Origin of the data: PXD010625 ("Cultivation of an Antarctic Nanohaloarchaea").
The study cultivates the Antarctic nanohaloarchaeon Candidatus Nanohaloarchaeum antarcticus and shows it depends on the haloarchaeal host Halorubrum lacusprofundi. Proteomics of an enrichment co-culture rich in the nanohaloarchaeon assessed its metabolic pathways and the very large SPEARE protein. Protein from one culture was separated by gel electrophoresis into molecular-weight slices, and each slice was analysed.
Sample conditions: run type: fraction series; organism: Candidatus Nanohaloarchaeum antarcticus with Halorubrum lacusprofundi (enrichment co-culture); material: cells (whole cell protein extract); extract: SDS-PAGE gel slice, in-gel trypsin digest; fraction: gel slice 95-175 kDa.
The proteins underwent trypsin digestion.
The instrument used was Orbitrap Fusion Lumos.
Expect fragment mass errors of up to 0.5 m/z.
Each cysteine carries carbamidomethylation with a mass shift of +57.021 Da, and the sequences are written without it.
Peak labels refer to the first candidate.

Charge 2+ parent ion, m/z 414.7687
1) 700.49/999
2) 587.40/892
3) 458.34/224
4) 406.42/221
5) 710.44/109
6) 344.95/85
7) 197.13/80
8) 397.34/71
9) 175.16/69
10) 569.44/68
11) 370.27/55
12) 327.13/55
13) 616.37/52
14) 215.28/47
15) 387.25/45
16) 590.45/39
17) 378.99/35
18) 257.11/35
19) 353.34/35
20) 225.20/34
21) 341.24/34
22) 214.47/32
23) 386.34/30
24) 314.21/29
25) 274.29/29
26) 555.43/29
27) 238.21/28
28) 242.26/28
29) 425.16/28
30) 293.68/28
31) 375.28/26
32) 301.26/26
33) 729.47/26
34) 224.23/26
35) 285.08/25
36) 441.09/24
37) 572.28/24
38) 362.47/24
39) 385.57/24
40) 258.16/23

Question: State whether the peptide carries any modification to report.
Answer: No reportable modification.

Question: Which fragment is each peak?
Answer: y1 = 175.16, b2-H2O = 224.23, b2-NH3 = 225.20, b2 = 242.26, y2 = 274.29, b3-H2O = 353.34, y3-NH3 = 370.27, y3 = 387.25, y4 = 458.34, b5 = 555.43, y5-H2O = 569.44, y5 = 587.40, y6 = 700.49

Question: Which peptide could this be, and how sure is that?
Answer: KLEALVR
Reliability: 0.99
Alternative assignments: nothing close